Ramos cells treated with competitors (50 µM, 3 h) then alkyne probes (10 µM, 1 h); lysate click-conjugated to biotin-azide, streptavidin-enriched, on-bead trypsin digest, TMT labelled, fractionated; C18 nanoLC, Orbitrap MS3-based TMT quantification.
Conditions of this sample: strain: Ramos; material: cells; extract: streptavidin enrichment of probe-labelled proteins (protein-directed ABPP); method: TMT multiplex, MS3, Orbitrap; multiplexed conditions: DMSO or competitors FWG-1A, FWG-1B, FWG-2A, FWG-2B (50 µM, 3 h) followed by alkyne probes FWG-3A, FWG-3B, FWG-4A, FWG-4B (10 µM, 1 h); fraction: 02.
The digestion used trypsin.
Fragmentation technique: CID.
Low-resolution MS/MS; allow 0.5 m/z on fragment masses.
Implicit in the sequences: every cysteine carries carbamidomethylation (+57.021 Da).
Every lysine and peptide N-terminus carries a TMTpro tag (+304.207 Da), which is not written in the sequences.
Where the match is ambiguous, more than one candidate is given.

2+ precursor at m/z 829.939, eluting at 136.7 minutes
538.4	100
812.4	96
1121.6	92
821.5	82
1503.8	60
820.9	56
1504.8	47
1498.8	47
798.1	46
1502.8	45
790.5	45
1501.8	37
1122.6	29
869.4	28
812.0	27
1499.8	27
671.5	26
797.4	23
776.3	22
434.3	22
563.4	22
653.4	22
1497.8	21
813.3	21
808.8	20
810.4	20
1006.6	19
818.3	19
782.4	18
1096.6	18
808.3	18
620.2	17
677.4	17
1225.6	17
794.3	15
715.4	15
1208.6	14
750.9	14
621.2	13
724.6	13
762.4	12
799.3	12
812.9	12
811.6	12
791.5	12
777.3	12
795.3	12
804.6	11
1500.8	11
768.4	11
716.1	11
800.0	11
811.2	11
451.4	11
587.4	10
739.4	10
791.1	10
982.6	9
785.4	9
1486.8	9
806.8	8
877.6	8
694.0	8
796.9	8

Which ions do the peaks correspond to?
[(451.4, "y1"), (538.4, "y2"), (653.4, "y3"), (782.4, "y4"), (869.4, "y5"), (982.6, "y6"), (1096.6, "y7"), (1225.6, "y8"), (434.3, "b1"), (563.4, "b2"), (677.4, "b3"), (790.5, "b4"), (877.6, "b5"), (1006.6, "b6"), (1121.6, "b7"), (1208.6, "b8"), (762.4, "a4"), (820.9, "precursor-H2O(2+)"), (1122.6, "b7 isotope")]

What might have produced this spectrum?
1. EENLSEDSK (99%)